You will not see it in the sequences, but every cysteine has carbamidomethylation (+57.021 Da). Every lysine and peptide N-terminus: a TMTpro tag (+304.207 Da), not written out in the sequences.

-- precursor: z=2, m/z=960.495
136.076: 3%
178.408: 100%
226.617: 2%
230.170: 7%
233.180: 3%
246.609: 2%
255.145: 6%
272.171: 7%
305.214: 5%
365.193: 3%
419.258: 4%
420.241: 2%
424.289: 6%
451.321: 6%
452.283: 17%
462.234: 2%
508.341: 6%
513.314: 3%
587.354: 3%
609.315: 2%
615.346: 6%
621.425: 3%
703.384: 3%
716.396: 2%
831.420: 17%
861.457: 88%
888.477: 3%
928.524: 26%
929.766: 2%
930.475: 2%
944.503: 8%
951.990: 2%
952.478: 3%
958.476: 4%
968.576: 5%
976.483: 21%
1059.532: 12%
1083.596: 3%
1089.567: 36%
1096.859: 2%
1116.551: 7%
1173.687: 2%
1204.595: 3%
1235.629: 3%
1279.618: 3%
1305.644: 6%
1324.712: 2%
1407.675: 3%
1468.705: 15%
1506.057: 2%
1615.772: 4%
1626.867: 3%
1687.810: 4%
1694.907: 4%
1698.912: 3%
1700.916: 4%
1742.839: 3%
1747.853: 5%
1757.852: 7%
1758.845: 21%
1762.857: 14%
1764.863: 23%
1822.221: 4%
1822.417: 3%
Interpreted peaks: 272.171 (y2); 513.314 (y4); 861.457 (y7); 976.483 (y8); 1089.567 (y9); 1204.595 (y10); 1305.644 (y11); 1468.705 (y12); 452.283 (b1); 615.346 (b2); 716.396 (b3); 831.420 (b4); 944.503 (b5); 1059.532 (b6); 1116.551 (b7); 1279.618 (b8); 1407.675 (b9); 255.145 (y2-NH3); 424.289 (a1); 587.354 (a2); 462.234 (int. GYQI); 136.076 (imm Y); 305.214 (whole tag)
Proposed peptides:
* FYTDLN[Deamidated]GYQIQPR (0.99)
PTMs: deamidation on N6
Share of listed intensity explained: 47%
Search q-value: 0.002
Protein match: Alpha-mannosidase 2 (MAN2A1, Q16706)
Measured neutral mass: 1918.975 Da

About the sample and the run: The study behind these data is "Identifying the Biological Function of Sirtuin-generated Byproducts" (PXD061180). The sample was obtained from Homo sapiens. Recorded for this sample: strain: HCT116; material: cell lysate; extract: soluble fraction after 48-58 °C heat gradient; multiplexed treatments: water control, O-acetyl-ADP-ribose, ADP-ribose, nicotinamide, NAD, AMP (1 mM each). Enzymatic digestion was performed using trypsin. Fragmentation by HCD; spectra measured on Orbitrap Fusion Lumos.